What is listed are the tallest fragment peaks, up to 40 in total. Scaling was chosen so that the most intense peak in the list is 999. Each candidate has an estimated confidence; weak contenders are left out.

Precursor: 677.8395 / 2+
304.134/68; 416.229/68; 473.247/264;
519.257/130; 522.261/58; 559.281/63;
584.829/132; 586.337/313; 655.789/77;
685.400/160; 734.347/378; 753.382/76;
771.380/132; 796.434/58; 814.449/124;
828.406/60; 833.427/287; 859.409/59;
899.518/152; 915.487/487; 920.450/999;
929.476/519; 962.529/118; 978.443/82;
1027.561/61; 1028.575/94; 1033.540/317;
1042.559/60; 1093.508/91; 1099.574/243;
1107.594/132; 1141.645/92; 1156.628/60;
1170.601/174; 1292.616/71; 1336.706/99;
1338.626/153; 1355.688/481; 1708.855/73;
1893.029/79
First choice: ASYLSVSQWADK 0.90
Modified residues: none
Monoisotopic mass: 1353.6565 Da
Precursor mass error: +5.9 ppm
Share of listed intensity explained: 31%
Cleavages seen: 5 of 11
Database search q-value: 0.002
Stretches of unproven order: A1-Y3, S7-Q8, W9-K12
Peak identities:
m/z 304.134: b3-18
m/z 519.257: y4
m/z 522.261: b5
m/z 734.347: y6
m/z 833.427: y7
m/z 920.450: y8
m/z 1033.540: y9

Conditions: In terms of species, the sample is from Phytophthora nicotianae. Conditions of this sample: material: zoospore flagella membrane fraction; time: zoospore stage; medium: V8 liquid medium, then 2% water agar for 7 days, zoospores released in water; extract: membrane-enriched (Mem-PER), SDS-PAGE gel band in-gel tryptic digest. The digestion used trypsin. Acquisition was done on timsTOF Pro.